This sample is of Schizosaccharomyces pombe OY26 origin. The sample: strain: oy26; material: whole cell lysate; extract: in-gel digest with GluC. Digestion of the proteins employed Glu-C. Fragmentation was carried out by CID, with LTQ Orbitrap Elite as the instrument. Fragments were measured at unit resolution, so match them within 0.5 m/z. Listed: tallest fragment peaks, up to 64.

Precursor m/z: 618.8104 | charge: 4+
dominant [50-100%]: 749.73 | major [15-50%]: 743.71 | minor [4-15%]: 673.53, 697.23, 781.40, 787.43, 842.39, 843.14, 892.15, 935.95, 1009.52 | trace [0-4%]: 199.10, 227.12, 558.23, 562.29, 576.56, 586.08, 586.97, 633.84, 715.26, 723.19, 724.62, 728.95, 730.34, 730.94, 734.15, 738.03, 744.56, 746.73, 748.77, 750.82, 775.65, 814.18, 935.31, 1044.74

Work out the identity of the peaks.
749.73,y21+++
743.71,y21-H2O+++ or y21-NH3+++
787.43,y22+++
842.39,y15++
892.15,y16++
576.56,y10++
199.10,a2
814.18,y14++
227.12,b2
935.31,y17++

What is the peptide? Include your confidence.
ILGTAFSVGC[+57.0215]TVDGKNPHDVQKE
Confidence: 0.99

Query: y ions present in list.
y10, y14, y15, y16, y17, y21 and y22.

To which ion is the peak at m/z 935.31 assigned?
It is y17++ at m/z 935.31: the last 17 residues (SVGCTVDGKNPHDVQKE), charge 2+.

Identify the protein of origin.
Large ribosomal subunit protein uL11A (rpl1201, P0CT83), residues 132 to 154.

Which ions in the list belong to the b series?
b2.